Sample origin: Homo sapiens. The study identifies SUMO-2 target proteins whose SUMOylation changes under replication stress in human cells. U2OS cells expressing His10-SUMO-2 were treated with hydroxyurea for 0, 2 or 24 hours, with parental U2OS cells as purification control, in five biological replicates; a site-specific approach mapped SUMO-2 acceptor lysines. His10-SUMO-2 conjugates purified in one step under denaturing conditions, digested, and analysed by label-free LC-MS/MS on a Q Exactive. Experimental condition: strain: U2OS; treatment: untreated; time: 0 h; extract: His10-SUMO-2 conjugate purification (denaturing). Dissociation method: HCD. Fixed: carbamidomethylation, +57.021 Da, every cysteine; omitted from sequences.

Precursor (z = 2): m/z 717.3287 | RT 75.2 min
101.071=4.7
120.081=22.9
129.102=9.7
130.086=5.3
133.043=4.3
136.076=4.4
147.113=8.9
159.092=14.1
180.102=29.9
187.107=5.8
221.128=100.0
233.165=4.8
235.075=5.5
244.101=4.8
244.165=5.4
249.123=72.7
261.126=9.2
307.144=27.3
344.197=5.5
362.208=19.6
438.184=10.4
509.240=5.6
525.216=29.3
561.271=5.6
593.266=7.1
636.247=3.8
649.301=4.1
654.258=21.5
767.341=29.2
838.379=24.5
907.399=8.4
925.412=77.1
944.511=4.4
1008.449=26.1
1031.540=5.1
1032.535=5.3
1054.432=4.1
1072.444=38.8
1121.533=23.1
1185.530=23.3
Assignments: a2 = 221.13, y8 = 925.41, b2 = 249.12, y9 = 1072.44, y4 = 525.22, y6 = 767.34, y2 = 307.14, y9-CH4SO = 1008.45, y7 = 838.38, y10 = 1185.53, y10-CH4SO = 1121.53, immonium F = 120.08, y5 = 654.26, b3 = 362.21, y3 = 438.18, y1-H2O = 129.10, LM(ox) internal = 261.13, y1 = 147.11, y8-H2O = 907.40, y10++ = 593.27, b4 = 509.24, y10-CH4SO++ = 561.27, b3-H2O = 344.20, M(ox)S internal = 235.08, y1-NH3 = 130.09, immonium C(cam) = 133.04, b6-H2O = 649.30, y9-H2O = 1054.43, y5-H2O = 636.25
Ranked matches:
  TFLM(ox)SALESMCK (99%)
Modified residues: oxidation on M4 | Calculated mass: 1432.6400 Da | Explained intensity: 88% | Species: Homo sapiens | Residues whose order the peaks leave open: T1-F2